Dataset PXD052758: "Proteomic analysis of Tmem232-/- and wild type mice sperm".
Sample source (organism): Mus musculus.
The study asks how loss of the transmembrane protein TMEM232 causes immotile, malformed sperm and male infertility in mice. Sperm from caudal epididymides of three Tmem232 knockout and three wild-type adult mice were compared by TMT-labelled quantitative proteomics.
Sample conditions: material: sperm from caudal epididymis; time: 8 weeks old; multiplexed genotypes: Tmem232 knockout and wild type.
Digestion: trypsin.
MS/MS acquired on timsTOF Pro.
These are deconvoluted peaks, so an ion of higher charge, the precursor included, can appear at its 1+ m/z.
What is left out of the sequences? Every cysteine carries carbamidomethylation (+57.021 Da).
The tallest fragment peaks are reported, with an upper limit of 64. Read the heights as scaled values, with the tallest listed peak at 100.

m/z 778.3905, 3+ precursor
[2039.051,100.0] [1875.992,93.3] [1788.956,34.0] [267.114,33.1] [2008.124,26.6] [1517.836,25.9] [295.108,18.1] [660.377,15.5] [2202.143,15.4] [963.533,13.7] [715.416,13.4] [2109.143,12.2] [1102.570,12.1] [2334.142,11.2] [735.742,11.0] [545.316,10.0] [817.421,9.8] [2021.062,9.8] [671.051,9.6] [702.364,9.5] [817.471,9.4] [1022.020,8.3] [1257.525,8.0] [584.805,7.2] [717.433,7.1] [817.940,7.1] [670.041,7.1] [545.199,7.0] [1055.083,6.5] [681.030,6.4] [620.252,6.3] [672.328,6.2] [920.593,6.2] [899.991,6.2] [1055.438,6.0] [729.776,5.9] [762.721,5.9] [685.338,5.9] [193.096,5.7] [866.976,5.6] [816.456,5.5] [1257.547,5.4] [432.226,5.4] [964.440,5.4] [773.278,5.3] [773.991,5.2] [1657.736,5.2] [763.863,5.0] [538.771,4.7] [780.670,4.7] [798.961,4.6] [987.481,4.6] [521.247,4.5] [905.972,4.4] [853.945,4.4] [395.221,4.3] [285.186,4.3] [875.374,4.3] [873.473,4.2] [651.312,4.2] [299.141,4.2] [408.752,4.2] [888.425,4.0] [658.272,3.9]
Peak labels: {"267.114": "a2", "295.108": "b2", "432.226": "y4", "545.199": "b4", "545.316": "y5", "660.377": "y12^2", "715.416": "y7", "816.456": "y8", "963.533": "y9", "1257.547": "b11", "1517.836": "y14", "1657.736": "b15-H2O", "1788.956": "y17", "1875.992": "y18", "2021.062": "y19-H2O", "2039.051": "y19", "2202.143": "y20"}
Top candidate: MYYSGVDPTKDIFTGLIGPMK
Posterior probability: 99%
Monoisotopic mass: 2332.1483 Da | From protein: Ceruloplasmin (Cp, Q61147) | Protein's organism: Mus musculus